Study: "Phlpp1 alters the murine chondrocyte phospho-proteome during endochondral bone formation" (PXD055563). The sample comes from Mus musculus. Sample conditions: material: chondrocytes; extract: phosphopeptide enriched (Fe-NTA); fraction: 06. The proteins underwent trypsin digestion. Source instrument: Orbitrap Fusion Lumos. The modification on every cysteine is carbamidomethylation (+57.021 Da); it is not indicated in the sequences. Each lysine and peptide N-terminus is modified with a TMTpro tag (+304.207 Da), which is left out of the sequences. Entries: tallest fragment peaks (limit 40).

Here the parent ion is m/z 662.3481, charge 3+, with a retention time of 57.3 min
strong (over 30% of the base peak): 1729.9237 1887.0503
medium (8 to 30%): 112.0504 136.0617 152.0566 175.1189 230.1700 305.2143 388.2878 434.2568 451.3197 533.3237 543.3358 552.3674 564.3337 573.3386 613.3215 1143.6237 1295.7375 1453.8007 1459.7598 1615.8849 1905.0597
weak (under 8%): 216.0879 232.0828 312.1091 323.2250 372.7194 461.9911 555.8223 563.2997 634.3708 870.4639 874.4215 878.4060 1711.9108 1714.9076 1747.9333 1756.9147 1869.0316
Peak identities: 175.1189 y1 +R, 434.2568 b1 +E, 372.7194 b4²⁺ +PGR, 1295.7375 b10, 1143.6237 y12-H3PO4, 1453.8007 y15-H3PO4, 1615.8849 b14-H3PO4, 305.2143 tag ion
Possible peptides:
1. EPGRPGVLQGPPGS[+79.9663]PR (90%)
Mods: phosphorylation on S14; Theoretical neutral mass: 1984.0216 Da; Backbone bonds with an ion: 4 of 15; Measured neutral mass: 1984.022 Da; Order not shown by the fragments: P2-R4, P5-G10, P11-P15